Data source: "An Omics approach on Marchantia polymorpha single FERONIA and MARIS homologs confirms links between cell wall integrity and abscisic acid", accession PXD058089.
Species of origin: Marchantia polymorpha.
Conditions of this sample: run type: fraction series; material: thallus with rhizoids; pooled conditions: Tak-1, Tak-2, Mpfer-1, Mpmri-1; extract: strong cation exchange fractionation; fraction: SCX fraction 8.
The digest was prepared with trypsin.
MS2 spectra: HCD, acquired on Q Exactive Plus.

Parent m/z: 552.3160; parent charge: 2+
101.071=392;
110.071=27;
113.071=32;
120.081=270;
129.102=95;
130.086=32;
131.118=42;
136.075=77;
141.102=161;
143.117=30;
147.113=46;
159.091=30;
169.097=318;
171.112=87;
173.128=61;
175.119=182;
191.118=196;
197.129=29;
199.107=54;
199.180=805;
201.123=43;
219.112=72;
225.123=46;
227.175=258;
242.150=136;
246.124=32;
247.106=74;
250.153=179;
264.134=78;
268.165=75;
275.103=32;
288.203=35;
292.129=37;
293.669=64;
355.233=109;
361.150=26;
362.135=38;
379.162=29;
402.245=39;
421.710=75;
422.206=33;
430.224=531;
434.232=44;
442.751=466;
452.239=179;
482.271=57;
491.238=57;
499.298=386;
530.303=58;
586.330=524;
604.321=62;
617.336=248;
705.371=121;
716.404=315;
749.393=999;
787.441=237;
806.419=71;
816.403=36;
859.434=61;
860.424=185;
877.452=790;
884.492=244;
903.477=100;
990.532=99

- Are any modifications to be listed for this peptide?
  No, nothing to report.

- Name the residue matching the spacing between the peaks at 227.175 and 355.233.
  The interval measures 128.058 and matches glutamine (Q), residue mass 128.059.

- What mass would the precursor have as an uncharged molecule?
  1102.617 Da, the result of (m/z minus 1.00728) times 2.

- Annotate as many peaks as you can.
  m/z 101.071: imm. Q
m/z 136.075: imm. Y
m/z 175.119: y1
m/z 199.180: a2
m/z 227.175: b2
m/z 242.150: int(LQ)
m/z 250.153: y4^2+
m/z 264.134: int(QY-CO)
m/z 288.203: y2
m/z 292.129: int(QY)
m/z 293.669: y5^2+
m/z 355.233: b3
m/z 361.150: int(QYS-H2O)
m/z 379.162: int(QYS)
m/z 402.245: y3
m/z 430.224: y7-H2O^2+
m/z 482.271: y4-NH3
m/z 499.298: y4
m/z 586.330: y5
m/z 749.393: y6
m/z 859.434: y7-H2O
m/z 860.424: y7-NH3
m/z 877.452: y7
m/z 990.532: y8

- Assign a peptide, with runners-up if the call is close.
  LLQYSPNLR
Match confidence: very high